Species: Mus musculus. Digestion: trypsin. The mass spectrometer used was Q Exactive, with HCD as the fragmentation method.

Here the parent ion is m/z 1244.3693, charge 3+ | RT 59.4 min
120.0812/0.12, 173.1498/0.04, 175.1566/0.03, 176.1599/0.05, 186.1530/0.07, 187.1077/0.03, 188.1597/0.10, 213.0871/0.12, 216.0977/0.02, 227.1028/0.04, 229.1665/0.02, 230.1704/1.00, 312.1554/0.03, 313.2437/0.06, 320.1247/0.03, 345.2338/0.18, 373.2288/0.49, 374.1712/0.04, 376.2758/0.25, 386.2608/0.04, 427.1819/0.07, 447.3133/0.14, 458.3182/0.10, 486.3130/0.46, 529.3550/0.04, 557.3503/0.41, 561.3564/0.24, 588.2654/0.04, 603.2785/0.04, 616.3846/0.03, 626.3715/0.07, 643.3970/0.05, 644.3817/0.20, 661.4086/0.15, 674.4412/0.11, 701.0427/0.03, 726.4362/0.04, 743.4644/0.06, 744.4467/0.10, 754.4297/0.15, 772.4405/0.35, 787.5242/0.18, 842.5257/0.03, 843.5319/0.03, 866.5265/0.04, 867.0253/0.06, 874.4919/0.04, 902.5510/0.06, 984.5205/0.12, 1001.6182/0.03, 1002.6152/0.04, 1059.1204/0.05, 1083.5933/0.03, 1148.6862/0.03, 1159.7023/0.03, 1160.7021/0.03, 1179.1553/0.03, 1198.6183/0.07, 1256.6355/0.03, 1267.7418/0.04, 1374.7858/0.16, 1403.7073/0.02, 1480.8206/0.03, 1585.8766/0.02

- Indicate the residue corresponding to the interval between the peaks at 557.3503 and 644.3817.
  Gap of 87.0314 observed, consistent with residue mass 87.0320 for serine (S).

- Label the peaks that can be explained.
  376.28 [y1 +K[+229.1629]], 447.31 [y2 +A], 561.36 [y3 +N], 674.44 [y4 +I], 787.52 [y5 +I], 902.55 [y6 +D], 1001.62 [y7 +V], 1148.69 [y8 +F], 1374.79 [y10 +PE], 866.53 [y11^2 +K[+229.1629]], 1059.12 [y16^2], 373.23 [b1 +[+229.1629]-E[+14.0157]], 486.31 [b2 +L], 557.35 [b3 +A], 644.38 [b4 +S], 772.44 [b5 +Q], 984.52 [b7 +PD], 1083.59 [b8 +V], 1198.62 [b9 +D], 1179.16 [b19^2], 1585.88 [b26^2], 626.37 [b4-18], 754.43 [b5-18], 345.23 [a1], 458.32 [a2], 529.36 [a3], 616.38 [a4], 744.45 [a5], 213.09 [int. PD], 216.10 [int. SQ], 227.10 [int. PE], 312.16 [int. PDV], 320.12 [int. DGF], 374.17 [int. PEF], 427.18 [int. PDVD], 588.27 [int. PEFVD], 120.08 [imm(F)], 230.17 [tag ion], 867.03 [y11^2 iso1], 1002.62 [y7 iso1]

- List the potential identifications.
  [+229.1629]-E[+14.0157]LASQPDVDGFLVGGASLK[+229.1629]PEFVDIINAK[+229.1629], fairly high, 90%